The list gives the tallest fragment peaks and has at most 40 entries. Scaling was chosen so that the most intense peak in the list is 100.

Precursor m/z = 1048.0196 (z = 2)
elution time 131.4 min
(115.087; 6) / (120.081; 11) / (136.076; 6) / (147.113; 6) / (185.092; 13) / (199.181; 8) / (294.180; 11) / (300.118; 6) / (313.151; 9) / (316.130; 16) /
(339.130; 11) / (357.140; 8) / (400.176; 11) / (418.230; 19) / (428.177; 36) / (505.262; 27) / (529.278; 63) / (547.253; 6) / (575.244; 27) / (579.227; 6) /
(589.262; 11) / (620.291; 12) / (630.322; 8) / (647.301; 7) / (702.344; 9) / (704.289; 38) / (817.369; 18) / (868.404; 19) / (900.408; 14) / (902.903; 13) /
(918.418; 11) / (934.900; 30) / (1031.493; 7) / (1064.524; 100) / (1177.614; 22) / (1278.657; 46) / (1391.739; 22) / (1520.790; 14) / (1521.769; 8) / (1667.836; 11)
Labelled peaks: {"y1": 147.113, "y4": 418.230, "y5": 505.262, "y6": 620.291, "y8": 868.404, "y10": 1064.524, "y11": 1177.614, "y12": 1278.657, "y13": 1391.739, "y14": 1520.790, "y15": 1667.836, "b3": 300.118, "b4": 357.140, "b5": 428.177, "b6": 575.244, "b7": 704.289, "b8": 817.369, "b9": 918.418, "b10": 1031.493, "b4-H2O": 339.130, "b9-H2O": 900.408, "a2": 185.092, "a6": 547.253, "internal PSGA": 313.151, "internal PSGAFE": 589.262, "internal PVTFDS": 647.301, "imm. F": 120.081}
Matches:
1. DPSGAFEITLPVTFDSPSSK (99%)
Calculated mass: 2094.0157 Da; Error: +4.3 ppm; Matched intensity: 73%; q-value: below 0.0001; Precursor neutral mass: 2094.025 Da; Order not shown by the fragments: D1-S3, P11-V12, T13-F14, P17-S19

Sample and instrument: Enzyme: trypsin. Frag. method: HCD.